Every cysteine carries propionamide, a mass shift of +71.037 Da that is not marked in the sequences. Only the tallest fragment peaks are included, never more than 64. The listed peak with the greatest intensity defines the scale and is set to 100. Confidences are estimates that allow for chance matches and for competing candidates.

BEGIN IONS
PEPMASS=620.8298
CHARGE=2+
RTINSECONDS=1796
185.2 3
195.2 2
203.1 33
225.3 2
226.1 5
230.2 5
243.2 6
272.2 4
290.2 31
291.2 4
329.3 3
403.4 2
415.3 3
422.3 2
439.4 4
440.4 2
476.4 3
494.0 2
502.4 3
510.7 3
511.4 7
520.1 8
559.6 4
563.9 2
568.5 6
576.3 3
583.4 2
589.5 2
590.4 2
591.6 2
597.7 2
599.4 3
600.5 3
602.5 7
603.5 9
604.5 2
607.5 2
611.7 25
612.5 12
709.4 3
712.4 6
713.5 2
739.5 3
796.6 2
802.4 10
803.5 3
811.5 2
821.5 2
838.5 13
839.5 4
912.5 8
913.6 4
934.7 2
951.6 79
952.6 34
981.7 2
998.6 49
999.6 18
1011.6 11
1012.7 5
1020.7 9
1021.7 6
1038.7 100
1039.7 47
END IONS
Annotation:
203.1	y_2
290.2	y_3
403.4	y_4
502.4	y_5
802.4	y_8
998.6	y_10
243.2	b_2
439.4	b_4
739.5	b_7
838.5	b_8
951.6	b_9
1038.7	b_10
185.2	y_2-18
272.2	y_3-18
599.4	y_6-18
225.3	b_2-18
226.1	b_2-17
422.3	b_4-17
611.7	parent-18^2+
440.4	b_4 M+1
803.5	y_8 M+1
839.5	b_8 M+1
952.6	b_9 M+1
999.6	y_10 M+1
1039.7	b_10 M+1
Peptide call: NKPVGQDVISPS
Probability: 99%
PTMs: none
Chemical formula: C53H89N15O19
Theoretical neutral mass: 1239.6459 Da
Mass error: -0.7 ppm
Intensity explained: 75%
Bonds covered: 6 of 11
From protein: Oxidative stress glutamate synthase (CD630_08280, Q18A21)
Position in protein: 257-268
Species: Clostridioides difficile
Cleavage: one end was not made by the enzyme

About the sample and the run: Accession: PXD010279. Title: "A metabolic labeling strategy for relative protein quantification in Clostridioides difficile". Organism: Clostridioides difficile 630. Sample details: strain: 630Δerm; material: cells; extract: cytosolic protein fraction; medium: brain heart infusion (BHI) complex medium; time: late exponential phase; internal standard: 15N-labelled cells grown on 15N-CDCM. Digestion: trypsin. For these measurements the instrument was LTQ Orbitrap Velos and fragmentation was done by CID. Expect fragment mass errors of up to 0.5 m/z.